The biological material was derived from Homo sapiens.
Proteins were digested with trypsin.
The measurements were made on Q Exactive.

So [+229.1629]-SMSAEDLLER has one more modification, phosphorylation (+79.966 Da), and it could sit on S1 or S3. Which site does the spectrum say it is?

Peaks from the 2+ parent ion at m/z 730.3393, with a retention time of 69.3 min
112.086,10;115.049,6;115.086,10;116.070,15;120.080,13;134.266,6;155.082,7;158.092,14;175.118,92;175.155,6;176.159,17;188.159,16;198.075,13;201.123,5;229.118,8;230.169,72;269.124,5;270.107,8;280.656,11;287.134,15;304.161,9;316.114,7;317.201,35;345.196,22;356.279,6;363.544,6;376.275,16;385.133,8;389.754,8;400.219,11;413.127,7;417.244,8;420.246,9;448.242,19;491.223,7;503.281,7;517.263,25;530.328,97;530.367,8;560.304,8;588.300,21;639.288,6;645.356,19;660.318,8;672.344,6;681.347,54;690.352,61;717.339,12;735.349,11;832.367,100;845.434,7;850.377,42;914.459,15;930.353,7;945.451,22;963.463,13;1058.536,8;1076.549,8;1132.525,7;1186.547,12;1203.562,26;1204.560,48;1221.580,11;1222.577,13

Ion(s) b1 at 317.201 and b2 at 448.242: match for S3, no match for S1. The modification resides on S3; written in full, [+229.1629]-SMS[+79.9663]AEDLLER.

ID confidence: high
What each peak is:
y1 175.118
y2 304.161
y3 417.244
y4 530.328
y5 645.356
y7 845.434
b1 317.201
b2 448.242
b6 930.353
y1-NH3 158.092
y2-NH3 287.134
y3-NH3 400.219
y8-H3PO4 914.459
b3-H3PO4 517.263
b4-H3PO4 588.300
b5-H3PO4 717.339
b6-H3PO4 832.367
b7-H3PO4 945.451
b8-H3PO4 1058.536
a2 420.246
precursor-H3PO4²⁺ 681.347
int DL-CO 201.123
int DL 229.118
int AED 316.114
imm(R-NH3) 112.086
tag ion 230.169